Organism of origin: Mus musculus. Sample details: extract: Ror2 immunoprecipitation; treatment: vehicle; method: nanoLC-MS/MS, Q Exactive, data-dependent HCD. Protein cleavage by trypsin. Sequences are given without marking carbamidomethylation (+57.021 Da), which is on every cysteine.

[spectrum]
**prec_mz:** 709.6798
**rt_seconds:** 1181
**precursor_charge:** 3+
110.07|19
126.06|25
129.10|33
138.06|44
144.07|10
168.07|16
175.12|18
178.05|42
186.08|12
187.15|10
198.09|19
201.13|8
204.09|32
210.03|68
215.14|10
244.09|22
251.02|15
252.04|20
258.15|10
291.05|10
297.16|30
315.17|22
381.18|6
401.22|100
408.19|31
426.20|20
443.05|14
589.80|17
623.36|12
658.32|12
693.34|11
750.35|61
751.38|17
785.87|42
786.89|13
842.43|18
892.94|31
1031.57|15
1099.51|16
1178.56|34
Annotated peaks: 175.12 [y1], 401.22 [y3], 1178.56 [y11], 658.32 [y12++], 750.35 [y14++], 785.87 [y15++], 892.94 [y17++], 244.09 [b3], 426.20 [b5-H2O], 258.15 [int GVT], 315.17 [int GGVT], 110.07 [imm(H)]
Proposed peptide: EGGVTLAPSHPTHGAQADPER, 0.90
Formula: C89H139N29O32
Theoretical neutral mass: 2126.0141 Da
Mass error: +1.6 ppm
Share of listed intensity explained: 41%
Cleavages seen: 8 of 20
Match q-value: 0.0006
Species: Mus musculus